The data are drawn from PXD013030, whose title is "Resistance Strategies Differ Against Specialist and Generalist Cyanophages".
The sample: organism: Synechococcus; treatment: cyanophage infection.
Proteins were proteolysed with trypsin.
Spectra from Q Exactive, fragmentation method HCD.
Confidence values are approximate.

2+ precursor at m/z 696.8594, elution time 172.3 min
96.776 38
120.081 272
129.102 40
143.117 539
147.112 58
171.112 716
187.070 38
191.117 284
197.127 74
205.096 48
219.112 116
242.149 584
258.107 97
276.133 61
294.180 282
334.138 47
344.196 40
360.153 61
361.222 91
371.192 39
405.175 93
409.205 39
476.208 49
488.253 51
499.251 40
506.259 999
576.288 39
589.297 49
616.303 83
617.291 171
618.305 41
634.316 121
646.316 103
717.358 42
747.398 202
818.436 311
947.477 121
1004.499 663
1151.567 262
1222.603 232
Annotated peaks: Imm-F at 120.081, y1-18 at 129.102, a2 at 143.117, y1 at 147.112, b2 at 171.112, internal GE at 187.070, internal AF-28 at 191.117, internal FG at 205.096, internal AF at 219.112, b3 at 242.149, internal GEA at 258.107, internal AFG at 276.133, y2 at 294.180, internal FGE at 334.138, internal PDF at 360.153, internal GEAL at 371.192, internal AFGE at 405.175, y3 at 409.205, y4 at 506.259, y10^2 at 576.288, y5-18 at 616.303, y5-17 at 617.291, y5 at 634.316, b7 at 646.316, y6 at 747.398, y7 at 818.436, y8 at 947.477, y9 at 1004.499, y10 at 1151.567, y11 at 1222.603
Best candidate: AVAFGEALQPDFK
Confidence: 99%
Formula: C65H97N15O19; Monoisotopic mass: 1391.7085 Da; Precursor error: -3.1 ppm; Backbone bonds with an ion: 11 of 12; Residues whose order the peaks leave open: A1-V2